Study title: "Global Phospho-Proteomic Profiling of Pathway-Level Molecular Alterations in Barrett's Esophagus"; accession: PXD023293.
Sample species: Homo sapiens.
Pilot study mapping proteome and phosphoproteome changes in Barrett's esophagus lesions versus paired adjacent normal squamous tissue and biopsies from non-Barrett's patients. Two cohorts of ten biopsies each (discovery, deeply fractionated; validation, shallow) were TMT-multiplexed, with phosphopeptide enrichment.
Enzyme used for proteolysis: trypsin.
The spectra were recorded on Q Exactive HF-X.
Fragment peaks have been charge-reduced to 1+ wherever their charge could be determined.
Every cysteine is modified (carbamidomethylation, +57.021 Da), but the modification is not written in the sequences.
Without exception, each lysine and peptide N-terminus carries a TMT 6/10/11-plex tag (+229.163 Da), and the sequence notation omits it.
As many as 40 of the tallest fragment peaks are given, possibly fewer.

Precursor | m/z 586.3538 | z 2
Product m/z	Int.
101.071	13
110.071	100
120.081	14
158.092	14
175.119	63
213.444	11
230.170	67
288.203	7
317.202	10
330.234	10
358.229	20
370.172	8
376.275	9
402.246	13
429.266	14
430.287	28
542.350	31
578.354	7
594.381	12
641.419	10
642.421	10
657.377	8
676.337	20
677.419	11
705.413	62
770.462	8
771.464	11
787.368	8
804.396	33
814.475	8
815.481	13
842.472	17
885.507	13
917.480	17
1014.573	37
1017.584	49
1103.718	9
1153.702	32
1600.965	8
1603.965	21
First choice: QALVENLR
Certainty: secure
Competing matches: none close
Modifications: only the fixed ones
Calculated monoisotopic mass: 1170.6924 Da
Error: +0.6 ppm
Matched intensity: 32%
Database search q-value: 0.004
Residues the ladder does not order: none
Fragment assignments: 101.071 is imm. Q | 158.092 is y1-NH3 | 175.119 is y1 | 230.170 is intact tag | 288.203 is y2 | 330.234 is a1 | 358.229 is b1 | 402.246 is y3 | 429.266 is b2 | 542.350 is b3 | 641.419 is b4 | 770.462 is b5 | 814.475 is y7